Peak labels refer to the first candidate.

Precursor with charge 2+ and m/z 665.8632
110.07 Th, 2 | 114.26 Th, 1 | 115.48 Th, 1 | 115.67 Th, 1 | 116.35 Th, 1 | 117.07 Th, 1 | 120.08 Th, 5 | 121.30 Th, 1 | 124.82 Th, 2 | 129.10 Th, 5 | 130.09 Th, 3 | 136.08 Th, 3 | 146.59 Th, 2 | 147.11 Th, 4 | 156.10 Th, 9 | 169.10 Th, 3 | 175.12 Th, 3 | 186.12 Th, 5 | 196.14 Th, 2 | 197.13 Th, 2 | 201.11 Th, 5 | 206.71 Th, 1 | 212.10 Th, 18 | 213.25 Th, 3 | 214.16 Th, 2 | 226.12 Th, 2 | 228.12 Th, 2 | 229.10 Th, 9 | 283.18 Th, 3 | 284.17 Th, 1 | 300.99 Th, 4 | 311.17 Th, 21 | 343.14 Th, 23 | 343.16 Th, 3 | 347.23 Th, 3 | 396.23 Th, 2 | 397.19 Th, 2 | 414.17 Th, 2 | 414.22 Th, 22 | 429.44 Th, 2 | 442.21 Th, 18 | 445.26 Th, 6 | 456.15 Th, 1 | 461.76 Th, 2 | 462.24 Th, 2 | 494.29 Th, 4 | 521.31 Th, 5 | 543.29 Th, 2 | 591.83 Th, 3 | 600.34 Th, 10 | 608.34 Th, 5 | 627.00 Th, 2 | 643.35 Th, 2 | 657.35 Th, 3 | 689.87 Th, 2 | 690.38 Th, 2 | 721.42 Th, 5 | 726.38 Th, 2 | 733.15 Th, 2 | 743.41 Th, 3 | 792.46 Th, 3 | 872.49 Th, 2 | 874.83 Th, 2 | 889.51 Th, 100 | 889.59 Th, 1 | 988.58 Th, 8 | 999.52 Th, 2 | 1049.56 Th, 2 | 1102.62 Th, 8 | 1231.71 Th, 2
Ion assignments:
  147.11 y1+
  347.23 y2+
  494.29 y3+
  608.34 y4+
  721.42 y5+
  792.46 y6+
  889.51 y7+
  445.26 y7++
  988.58 y8+
  1102.62 y9+
  600.34 y10++
  229.10 b2+
  343.14 b3+
  442.21 b4+
  129.10 y1-H2O+
  130.09 y1-NH3+
  872.49 y7-NH3+
  591.83 y10-NH3++
  201.11 a2+
  414.22 a4+
  657.35 precursor-NH3++
  169.10 PA internal
  197.13 VP internal
  212.10 PN internal
  311.17 PNV internal
  396.23 PALN internal
  462.24 NFK(+72.02) internal
  543.29 PALNF internal
  743.41 PALNFK(+72.02) internal
  120.08 immonium F
Possible peptides:
1) MPNVPALNFK(+72.02)K, 0.90
Formula: C61H99N15O16S | Calculated monoisotopic mass: 1329.7115 Da | Cleavages seen: 10 of 10 | Precursor neutral mass: 1329.712 Da

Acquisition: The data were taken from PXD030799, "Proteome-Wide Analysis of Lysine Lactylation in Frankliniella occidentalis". Sample organism: Frankliniella sp. BIOUG14947-G11. Sample conditions: material: whole insect; extract: anti-lactyllysine immunoaffinity enrichment. The proteins had been digested by trypsin. Measured on Q Exactive HF (HCD).